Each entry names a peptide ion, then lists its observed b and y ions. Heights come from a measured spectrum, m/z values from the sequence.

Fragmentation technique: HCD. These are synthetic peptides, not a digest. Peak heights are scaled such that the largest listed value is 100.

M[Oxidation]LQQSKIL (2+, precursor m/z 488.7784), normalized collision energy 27
732.3709;100 <b6>
366.6891;68 <b6(2+)>
716.4301;68 <y6>
845.4550;62 <b7>
132.1019;56 <y1>
261.1267;56 <b2>
245.1860;47 <y2>
588.3715;47 <y5>
604.2759;47 <b5>
389.1853;44 <b3>
460.3130;29 <y4>
517.2439;26 <b4>
373.2809;18 <y3>
829.5142;18 <y7>
358.7187;9 <y6(2+)>

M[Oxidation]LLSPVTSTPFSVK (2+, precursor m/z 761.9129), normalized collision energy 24
374.2108;100 <b3>
1062.5830;97 <y10>
261.1267;83 <b2>
1149.6150;69 <y11>
461.2428;53 <b4>
1262.6991;23 <y12>
577.3344;17 <y5>
531.7951;14 <y10(2+)>
866.4618;13 <y8>
575.3112;7 <y11(2+)>
765.4141;7 <y7>
678.3821;5 <y6>
657.3640;4 <b6>
965.5302;4 <y9>
147.1128;3 <y1>
333.2133;3 <y3>
246.1812;2 <y2>
631.8531;2 <y12(2+)>
758.4117;2 <b7>
946.4914;2 <b9>

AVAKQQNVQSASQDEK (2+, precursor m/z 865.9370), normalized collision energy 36
764.3421;100 <y7>
606.2729;91 <y5>
171.1128;64 <b2>
276.1554;59 <y2>
498.3035;53 <b5>
892.4007;53 <y8>
1105.5120;52 <y10>
391.1823;50 <y3>
677.3101;40 <y6>
991.4691;34 <y9>
147.1128;31 <y1>
1233.5706;22 <y11>
745.3657;21 <y13(2+)>
519.2409;20 <y4>
780.8843;18 <y14(2+)>
242.1499;16 <b3>
1361.6292;14 <y12>
370.2449;13 <b4>
839.4734;13 <b8>
967.5320;8 <b9>
626.3621;7 <b6>
740.4050;6 <b7>

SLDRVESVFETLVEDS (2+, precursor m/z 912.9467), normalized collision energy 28
632.3144;100 <b11(2+)>
886.4629;98 <b8>
1376.7056;91 <b12>
1263.6216;70 <b11>
1162.5739;68 <b10>
1475.7740;66 <b13>
1033.5312;52 <b9>
350.1194;41 <y3>
581.7906;38 <b10(2+)>
688.8564;36 <b12(2+)>
449.1878;32 <y4>
700.3624;30 <b6>
221.0768;25 <y2>
738.3907;18 <b13(2+)>
106.0499;16 <y1>
663.3196;16 <y6>
201.1234;14 <b2>
787.3945;14 <b7>
517.2693;11 <b9(2+)>
562.2719;11 <y5>
939.4305;9 <y8>
472.2514;7 <b4>
571.3198;7 <b5>
792.3622;5 <y7>

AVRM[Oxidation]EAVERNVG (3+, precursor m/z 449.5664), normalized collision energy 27
574.2944;100 <y5>
586.7957;94 <b10(2+)>
673.3628;93 <y6>
674.3290;59 <b6>
588.7932;43 <y10(2+)>
603.2919;38 <b5>
337.6682;36 <b6(2+)>
302.1496;28 <b5(2+)>
445.2518;16 <y4>
638.3273;13 <y11(2+)>
636.3299;10 <b11(2+)>
171.1128;9 <b2>
744.3999;9 <y7>
337.1850;6 <y6(2+)>
529.7742;6 <b9(2+)>
474.2493;4 <b4>
773.3975;4 <b7>
175.1077;3 <y2>
237.6283;3 <b4(2+)>
327.2139;3 <b3>
387.2024;2 <b7(2+)>

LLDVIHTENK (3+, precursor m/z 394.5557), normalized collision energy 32
628.3049;100 <y5>
491.2460;86 <y4>
261.1557;67 <y2>
314.6561;61 <y5(2+)>
741.3890;41 <y6>
371.1981;37 <y6(2+)>
478.2458;34 <y8(2+)>
147.1128;29 <y1>
390.1983;21 <y3>
227.1754;18 <b2>
420.7323;18 <y7(2+)>
955.4843;13 <y8>
534.7878;12 <y9(2+)>
840.4574;12 <y7>
342.2024;7 <b3>
441.2708;2 <b4>